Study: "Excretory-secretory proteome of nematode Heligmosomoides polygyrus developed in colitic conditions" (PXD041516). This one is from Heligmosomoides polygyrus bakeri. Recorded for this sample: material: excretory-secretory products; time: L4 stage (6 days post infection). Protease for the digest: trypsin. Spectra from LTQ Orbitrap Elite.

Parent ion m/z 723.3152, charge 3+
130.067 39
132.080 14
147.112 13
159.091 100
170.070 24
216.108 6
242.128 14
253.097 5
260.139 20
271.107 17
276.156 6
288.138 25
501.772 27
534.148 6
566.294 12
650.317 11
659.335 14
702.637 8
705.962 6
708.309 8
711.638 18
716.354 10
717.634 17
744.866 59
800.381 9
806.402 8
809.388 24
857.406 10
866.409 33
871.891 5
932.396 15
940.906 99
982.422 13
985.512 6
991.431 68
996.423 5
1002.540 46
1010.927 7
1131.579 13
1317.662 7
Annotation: 147.112 y1 +K; 276.156 y2 +E; 650.317 y5 +PNY; 1002.540 y8 +PVR; 501.772 y8^2+; 1131.579 y9 +E; 566.294 y9^2+; 1317.662 y10 +W; 659.335 y10^2+; 716.354 y11^2+ +N; 744.866 y12^2+ +G; 809.388 y13^2+ +E; 866.409 y14^2+ +N; 940.906 y15^2+ +C[+45.9877]; 991.431 y16^2+ +T; 130.067 y2-NH3^2+; 985.512 y8-NH3; 800.381 y13-H2O^2+; 857.406 y14-H2O^2+; 932.396 y15-NH3^2+; 982.422 y16-H2O^2+; 534.148 b4-NH3; 260.139 a2; 717.634 precursor-NH3^3+; 159.091 imm(W)
Matches:
* WTC[+45.9877]NEGNWEPVRPNYEK, probability 99%
PTMs: methylthio (MMTS) blocking on C3
Calculated monoisotopic mass: 2166.9251 Da
Intensity explained: 80%
Cleavages seen: 12 of 16
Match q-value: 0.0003